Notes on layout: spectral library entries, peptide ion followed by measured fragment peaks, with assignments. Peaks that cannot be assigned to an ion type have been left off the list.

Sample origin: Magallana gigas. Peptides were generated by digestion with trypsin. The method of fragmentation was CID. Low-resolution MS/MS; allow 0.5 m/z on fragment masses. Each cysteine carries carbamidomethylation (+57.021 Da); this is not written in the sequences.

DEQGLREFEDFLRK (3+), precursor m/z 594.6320
<pre>
282.43   78 y4 2+
303.30   76 y2
339.85   73 y5 2+
477.98   142 y7 2+
513.51   179 y12 3+
556.61   246 y13 3+
563.53   124 y4
677.10   77 y10 2+
678.46   138 y5
705.66   617 y11 2+
769.86   999 y12 2+
807.46   129 y6
808.57   82 y6 13C
</pre>
Certainty: 0.99

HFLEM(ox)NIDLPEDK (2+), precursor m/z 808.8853
<pre>
262.10   85 y2
285.18   122 b2
380.30   104 b3-H2O
488.27   578 y4
489.22   95 y4 13C
527.29   71 b4
601.31   662 y5
602.35   197 y5 13C
716.30   165 y6
717.37   68 y6 13C
740.59   97 y12 2+
799.64   999 p-H2O 2+
901.31   103 b7
1016.37   595 b8
1017.40   283 b8 13C
1090.46   77 y9
1129.49   539 b9
1130.49   315 b9 13C
1219.53   124 y10
1220.58   108 y10 13C
1332.60   298 y11
1333.61   209 y11 13C
1355.73   82 b11
1470.71   73 b12
</pre>
Certainty: 0.99

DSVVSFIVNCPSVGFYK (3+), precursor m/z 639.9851
<pre>
284.27   120 b3-H2O
399.51   203 y7 2+
401.34   153 b4
479.41   161 y8 2+
514.33   211 y4
536.39   513 y9 2+
561.38   201 b10 2+
586.03   999 y10 2+
613.39   130 y5
617.43   482 b6-H2O
618.38   179 b6-H2O 13C
716.03   343 y12 2+
730.45   161 b7-H2O
748.51   391 b7
749.51   98 b7 13C
759.68   770 y13 2+
797.51   839 y7
798.49   312 y7 13C
809.25   798 y14 2+
847.58   168 b8
858.71   185 y15 2+
957.54   114 y8
1071.54   172 y9
</pre>
Certainty: 0.99

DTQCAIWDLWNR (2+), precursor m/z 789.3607
<pre>
289.23   100 y2
475.31   270 y3
505.25   41 b4
576.27   123 b5
588.34   188 y4
589.41   46 y4 13C
671.32   188 b6-H2O
681.54   135 y10 2+
689.26   367 b6
690.35   89 b6 13C
703.41   472 y5
704.47   91 y5 13C
732.06   53 y11 2+
780.24   260 p-H2O 2+
857.28   96 b7-H2O
875.41   214 b7
876.40   94 b7 13C
889.49   999 y6
890.45   365 y6 13C
990.35   108 b8
1002.48   286 y7
1003.48   106 y7 13C
1073.45   127 y8
1074.55   56 y8 13C
1085.40   61 b9-H2O
1103.48   224 b9
1104.48   91 b9 13C
1233.59   120 y9
1234.60   68 y9 13C
1289.57   140 b10
1290.57   85 b10 13C
</pre>
Certainty: 0.99